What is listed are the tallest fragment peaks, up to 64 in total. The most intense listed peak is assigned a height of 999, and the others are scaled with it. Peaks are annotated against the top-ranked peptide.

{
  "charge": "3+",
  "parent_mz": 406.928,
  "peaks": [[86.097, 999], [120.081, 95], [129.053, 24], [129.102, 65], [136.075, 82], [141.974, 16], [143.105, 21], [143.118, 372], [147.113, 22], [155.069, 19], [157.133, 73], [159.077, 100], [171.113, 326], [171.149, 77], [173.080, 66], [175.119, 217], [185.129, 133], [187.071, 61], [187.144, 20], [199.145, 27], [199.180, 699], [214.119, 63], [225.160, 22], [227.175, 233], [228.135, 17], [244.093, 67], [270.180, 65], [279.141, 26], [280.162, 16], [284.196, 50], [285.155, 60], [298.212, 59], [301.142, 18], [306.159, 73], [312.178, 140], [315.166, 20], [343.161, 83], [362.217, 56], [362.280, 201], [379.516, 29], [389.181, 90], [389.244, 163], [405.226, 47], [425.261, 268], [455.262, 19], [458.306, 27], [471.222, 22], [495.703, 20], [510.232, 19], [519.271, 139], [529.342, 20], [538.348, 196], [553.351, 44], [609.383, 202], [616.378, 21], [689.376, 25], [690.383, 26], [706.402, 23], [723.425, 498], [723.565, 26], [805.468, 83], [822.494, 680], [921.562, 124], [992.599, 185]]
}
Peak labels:
- 175.12: y1 +R
- 312.18: y2 +H
- 425.26: y3 +L
- 538.35: y4 +L
- 609.38: y5 +A
- 723.43: y6 +N
- 362.22: y6(2+)
- 822.49: y7 +V
- 921.56: y8 +V
- 992.60: y9 +A
- 553.35: y10(2+) +L
- 227.18: b2 +LL
- 298.21: b3 +A
- 706.40: y6-17
- 805.47: y7-17
- 199.18: a2
- 143.12: int AV-28
- 157.13: int LA-28
- 171.11: int AV
- 171.15: int VV-28
- 185.13: int LA
- 199.15: int VV
- 214.12: int VN
- 270.18: int AVV
- 284.20: int LAV
- 285.16: int VNA
- 86.10: immonium L/I
First choice: LLAVVNALLHR (confidence 99%)
Modified residues: none; Molecular formula: C56H99N17O13; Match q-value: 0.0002; Measured neutral mass: 1217.762 Da; Residues the ladder does not order: none

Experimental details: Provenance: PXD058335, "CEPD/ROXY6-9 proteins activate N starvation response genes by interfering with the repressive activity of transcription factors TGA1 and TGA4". The biological source of the sample is Arabidopsis thaliana. Sample details: strain: Col-0; material: root; treatment: biotin 150 µM, 1 h; extract: streptavidin pull-down of biotinylated proteins. Protein digestion was performed with trypsin. Which instrument? Q Exactive HF. Fragment peaks have been charge-reduced to 1+ wherever their charge could be determined.